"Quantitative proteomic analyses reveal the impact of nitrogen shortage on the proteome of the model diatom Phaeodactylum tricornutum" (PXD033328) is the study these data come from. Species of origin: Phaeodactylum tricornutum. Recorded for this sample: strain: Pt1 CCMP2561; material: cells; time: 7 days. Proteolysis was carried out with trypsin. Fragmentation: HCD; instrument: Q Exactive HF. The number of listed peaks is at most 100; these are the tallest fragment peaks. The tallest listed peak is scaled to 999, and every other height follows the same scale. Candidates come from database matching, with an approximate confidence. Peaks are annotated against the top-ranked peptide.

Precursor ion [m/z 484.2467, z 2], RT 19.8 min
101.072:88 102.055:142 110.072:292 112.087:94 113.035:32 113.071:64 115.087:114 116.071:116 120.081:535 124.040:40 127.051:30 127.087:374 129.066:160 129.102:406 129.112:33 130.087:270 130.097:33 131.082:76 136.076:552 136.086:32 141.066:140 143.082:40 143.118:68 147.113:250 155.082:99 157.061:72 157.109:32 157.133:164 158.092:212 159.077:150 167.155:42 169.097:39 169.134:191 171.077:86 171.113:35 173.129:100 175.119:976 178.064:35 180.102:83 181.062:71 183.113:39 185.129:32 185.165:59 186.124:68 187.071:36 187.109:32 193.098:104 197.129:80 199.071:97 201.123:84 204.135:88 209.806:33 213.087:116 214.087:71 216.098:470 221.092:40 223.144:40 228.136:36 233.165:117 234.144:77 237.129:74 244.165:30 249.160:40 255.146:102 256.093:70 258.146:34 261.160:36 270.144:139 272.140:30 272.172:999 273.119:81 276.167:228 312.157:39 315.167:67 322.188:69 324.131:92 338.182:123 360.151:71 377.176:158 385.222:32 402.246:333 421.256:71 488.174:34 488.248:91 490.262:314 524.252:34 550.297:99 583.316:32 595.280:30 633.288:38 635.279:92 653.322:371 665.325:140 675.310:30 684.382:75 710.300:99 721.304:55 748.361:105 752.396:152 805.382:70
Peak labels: y1 (175.119), y3 (377.176), y4 (490.262), y5 (653.322), y6 (752.396), b2 (216.098), b3 (315.167), y1-H2O (157.109), y1-NH3 (158.092), y2-H2O (272.140), y2-NH3 (273.119), y3-NH3 (360.151), b2-NH3 (199.071), immonium R-NH3 (112.087), immonium R (129.112), immonium Y (136.076)
Peptide call: TNVYLSDR
P(correct): 99%
Modified residues: none; Elemental formula: C41H66N12O15; Monoisotopic mass: 966.4771 Da; Explained intensity: 29%; Bonds covered: 5 of 7; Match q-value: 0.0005; Taxon: Phaeodactylum tricornutum; Precursor neutral mass: 966.479 Da